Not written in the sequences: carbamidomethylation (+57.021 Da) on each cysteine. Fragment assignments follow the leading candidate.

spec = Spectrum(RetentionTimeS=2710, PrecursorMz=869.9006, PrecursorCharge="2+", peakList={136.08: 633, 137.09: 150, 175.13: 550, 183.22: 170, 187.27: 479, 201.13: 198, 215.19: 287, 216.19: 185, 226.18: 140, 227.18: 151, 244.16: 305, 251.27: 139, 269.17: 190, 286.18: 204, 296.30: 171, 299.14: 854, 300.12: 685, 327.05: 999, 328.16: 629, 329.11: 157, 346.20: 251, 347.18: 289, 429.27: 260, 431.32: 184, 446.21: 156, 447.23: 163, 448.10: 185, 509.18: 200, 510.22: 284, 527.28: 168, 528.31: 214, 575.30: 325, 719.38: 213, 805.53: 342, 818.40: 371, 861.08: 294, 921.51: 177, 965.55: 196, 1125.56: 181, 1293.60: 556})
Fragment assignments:
1293.60,y12
175.13,y1
818.40,y8
805.53,y14++
861.08,p-H2O++
347.18,y3
429.27,b3-NH3
719.38,y7
286.18,b2
965.55,y9
269.17,b2-NH3
448.10,y4
1125.56,y10
921.51,b7
446.21,b3
Candidates, best first:
1. ERCPACFVGTITGDR, near certain
Formula: C71H115N23O24S2
Calculated monoisotopic mass: 1737.7927 Da
Precursor error: -3.5 ppm
Matched intensity: 34%
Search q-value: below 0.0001
Source protein: Phosphoribosylformylglycinamidine synthase (PFAS, O15067)
Species: Homo sapiens
Residues whose order the peaks leave open: P4-A5, G9-I11, G13-D14

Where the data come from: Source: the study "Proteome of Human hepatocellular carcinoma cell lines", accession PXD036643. The sample originates from Homo sapiens. Cells lysed in T-PER with sonication, FASP trypsin digestion, high-pH reversed-phase tip fractionation into six fractions; nanoLC C18 80-min gradient on Orbitrap Fusion Lumos, DDA with HCD and ion-trap MS2. Sample details: run type: fraction series; strain: HCCLM3; material: cultured cells; health: hepatocellular carcinoma; medium: DMEM with 10% fetal bovine serum; extract: whole-cell lysate tryptic peptides, high-pH reversed-phase fractionated; fraction: 4. Cleaved with trypsin. Frag. method: HCD. The fragment scans are low resolution (about ±0.5 m/z).